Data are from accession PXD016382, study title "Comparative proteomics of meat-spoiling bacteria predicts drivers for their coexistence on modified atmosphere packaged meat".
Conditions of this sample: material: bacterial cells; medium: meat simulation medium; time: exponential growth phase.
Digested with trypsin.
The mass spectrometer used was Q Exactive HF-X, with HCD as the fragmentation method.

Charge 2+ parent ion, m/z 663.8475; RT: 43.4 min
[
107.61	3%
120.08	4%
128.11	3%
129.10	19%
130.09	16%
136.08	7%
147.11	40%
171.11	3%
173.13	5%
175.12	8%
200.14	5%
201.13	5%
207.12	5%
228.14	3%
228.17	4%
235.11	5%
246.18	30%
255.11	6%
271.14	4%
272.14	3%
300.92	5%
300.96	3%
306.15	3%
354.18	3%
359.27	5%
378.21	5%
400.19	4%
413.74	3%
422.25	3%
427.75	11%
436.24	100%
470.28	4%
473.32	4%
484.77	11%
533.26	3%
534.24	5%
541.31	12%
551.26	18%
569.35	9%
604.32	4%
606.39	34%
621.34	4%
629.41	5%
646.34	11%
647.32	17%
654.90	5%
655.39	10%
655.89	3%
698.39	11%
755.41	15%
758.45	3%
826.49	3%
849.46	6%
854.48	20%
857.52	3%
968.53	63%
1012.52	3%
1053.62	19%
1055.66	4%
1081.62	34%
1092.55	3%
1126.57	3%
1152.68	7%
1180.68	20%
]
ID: VTNYDLAQFQK
Conf.: strong, 90%
Competing matches: none
PTMs: none; Elemental formula: C60H91N15O19; Mass error: +14.2 ppm; Cleavages seen: 6 of 10; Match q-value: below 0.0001
Explained peaks: {"y1+ +K": 147.11, "y3+ +FQ": 422.25, "y5+ +AQ": 621.34, "y7+ +DL": 849.46, "y8+ +Y": 1012.52, "y9+ +N": 1126.57, "b2+ +VT": 201.13, "y1-H2O+": 129.10, "y1-NH3+": 130.09, "y5-NH3+": 604.32, "a2+": 173.13, "F immonium": 120.08, "Y immonium": 136.08}